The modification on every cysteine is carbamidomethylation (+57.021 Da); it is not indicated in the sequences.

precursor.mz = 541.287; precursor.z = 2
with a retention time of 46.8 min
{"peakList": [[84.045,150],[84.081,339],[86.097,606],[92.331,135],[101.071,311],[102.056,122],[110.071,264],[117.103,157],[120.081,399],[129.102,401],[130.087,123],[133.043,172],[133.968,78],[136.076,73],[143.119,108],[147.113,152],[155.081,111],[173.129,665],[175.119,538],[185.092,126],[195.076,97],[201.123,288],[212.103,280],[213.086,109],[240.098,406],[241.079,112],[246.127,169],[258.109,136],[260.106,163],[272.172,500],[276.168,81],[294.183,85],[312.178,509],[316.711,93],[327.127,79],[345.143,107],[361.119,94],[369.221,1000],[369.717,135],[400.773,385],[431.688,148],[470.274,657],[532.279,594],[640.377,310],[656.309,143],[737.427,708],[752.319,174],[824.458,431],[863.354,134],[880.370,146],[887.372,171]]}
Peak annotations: [(175.12, "y1 +R"), (272.17, "y2 +P"), (369.22, "y3 +P"), (470.27, "y4 +T"), (640.38, "y6 +GI"), (737.43, "y7 +P"), (824.46, "y8 +S"), (258.11, "b2 +QE"), (345.14, "b3 +S"), (312.18, "y6-NH3^2+"), (240.10, "b2-H2O"), (241.08, "b2-NH3"), (327.13, "b3-H2O"), (101.07, "a1"), (532.28, "precursor-H2O^2+"), (155.08, "internal PG"), (185.09, "internal SP"), (84.05, "immonium E-H2O"), (86.10, "immonium L/I"), (102.06, "immonium E")]
Possible identities:
1. QESPGITPPR (almost certain)
Mods: none | Formula: C46H76N14O16 | Intensity explained: 56% | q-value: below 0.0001 | Precursor neutral mass: 1080.559 Da | Order taken from the database: Q1-E2, G5-I6

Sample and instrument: The sample material stems from Mus musculus. Sample conditions: strain: LLCsr; tumor type: lung cancer; extract: membrane-enriched fraction. Cleaved with trypsin. The instrument in this experiment was Q Exactive; ions were fragmented by HCD.